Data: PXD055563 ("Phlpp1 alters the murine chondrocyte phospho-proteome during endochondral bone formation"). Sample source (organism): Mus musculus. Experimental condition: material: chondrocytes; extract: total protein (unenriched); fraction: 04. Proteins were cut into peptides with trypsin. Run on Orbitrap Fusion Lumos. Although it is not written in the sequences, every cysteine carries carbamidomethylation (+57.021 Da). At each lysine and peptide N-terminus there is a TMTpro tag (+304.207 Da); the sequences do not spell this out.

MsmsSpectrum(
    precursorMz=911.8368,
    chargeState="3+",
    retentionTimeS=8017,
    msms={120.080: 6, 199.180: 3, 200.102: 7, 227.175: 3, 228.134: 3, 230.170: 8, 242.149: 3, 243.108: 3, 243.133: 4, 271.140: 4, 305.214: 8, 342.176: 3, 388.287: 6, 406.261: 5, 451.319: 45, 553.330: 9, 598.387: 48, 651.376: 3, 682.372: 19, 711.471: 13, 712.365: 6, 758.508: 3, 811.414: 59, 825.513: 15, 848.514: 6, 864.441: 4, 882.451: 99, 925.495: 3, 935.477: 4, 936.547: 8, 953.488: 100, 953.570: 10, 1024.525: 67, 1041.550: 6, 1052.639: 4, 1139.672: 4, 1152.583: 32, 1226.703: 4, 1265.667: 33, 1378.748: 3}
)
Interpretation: TFEEAAAQLLESSVQNLFK
How sure: almost certain, 99%
Runners-up: -
Mods: only the fixed ones
Monoisotopic mass: 2732.4882 Da
Mass error: +0.1 ppm
Explained intensity: 95%
Bond coverage: 18 of 18
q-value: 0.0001
Precursor neutral mass: 2732.489 Da
Order not shown by the fragments: none
Peak labels: 953.488 is b6+ | 882.451 is b5+ | 1024.525 is b7+ | 811.414 is b4+ | 598.387 is y2+ | 451.319 is y1+ | 1265.667 is b9+ | 1152.583 is b8+ | 682.372 is b3+ | 825.513 is y4+ | 711.471 is y3+ | 953.570 is y5+ | 553.330 is b2+ | 936.547 is y5-NH3+ | 305.214 is cleaved tag | 200.102 is internal AQ | 120.080 is imm F | 406.261 is b1+ | 864.441 is b5-H2O+ | 1226.703 is y8+ | 1052.639 is y6+ | 935.477 is b6-H2O+ | 271.140 is internal AAQ | 1139.672 is y7+ | 243.133 is internal LE | 1378.748 is b10+ | 228.134 is internal VQ | 243.108 is internal QN | 227.175 is internal LL | 199.180 is internal LL-CO | 242.149 is internal QL | 925.495 is a6+ | 342.176 is internal VQN